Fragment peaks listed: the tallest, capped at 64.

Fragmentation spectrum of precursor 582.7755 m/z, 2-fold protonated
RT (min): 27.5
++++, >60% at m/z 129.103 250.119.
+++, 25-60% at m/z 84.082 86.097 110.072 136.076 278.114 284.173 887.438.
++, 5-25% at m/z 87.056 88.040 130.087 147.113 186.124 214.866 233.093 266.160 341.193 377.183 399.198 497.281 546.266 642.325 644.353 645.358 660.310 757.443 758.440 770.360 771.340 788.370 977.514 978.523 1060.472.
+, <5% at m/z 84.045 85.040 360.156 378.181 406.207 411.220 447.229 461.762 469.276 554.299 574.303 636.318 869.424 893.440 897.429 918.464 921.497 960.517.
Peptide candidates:
1) NYVQNFDHK - 99%
Elemental formula: C52H73N15O16
Calculated monoisotopic mass: 1163.5360 Da
Precursor mass error: +0.4 ppm
Explained intensity: 71%
Bonds covered: 7 of 8
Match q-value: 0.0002
Protein: Rhoptry protein, putative (PF3D7_0721400, Q8IBN7)
Location: 11-19
Protein's organism: Plasmodium falciparum
Neutral mass: 1163.536 Da
Order not shown by the fragments: N1-Y2
Fragment annotation: 84.05 immonium Q-NH3, 84.08 immonium K-NH3, 87.06 a1, 88.04 immonium D, 110.07 immonium H, 129.10 y1-H2O, 130.09 y1-NH3, 136.08 immonium Y, 147.11 y1, 250.12 a2, 266.16 y2-H2O, 278.11 b2, 284.17 y2, 360.16 b3-NH3, 377.18 b3, 399.20 y3, 546.27 y4, 660.31 y5, 770.36 y6-H2O, 771.34 y6-NH3, 788.37 y6, 869.42 y7-H2O, 887.44 y7

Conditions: The sample under study is from Plasmodium falciparum 3D7. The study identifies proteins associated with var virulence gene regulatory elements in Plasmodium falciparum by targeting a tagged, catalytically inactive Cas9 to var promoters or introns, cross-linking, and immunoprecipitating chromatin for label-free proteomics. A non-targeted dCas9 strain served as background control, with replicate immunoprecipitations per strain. Sample details: strain: 3D7. The enzyme used for digestion was trypsin. The mass spectrometer used was Q Exactive HF-X, with HCD as the fragmentation method.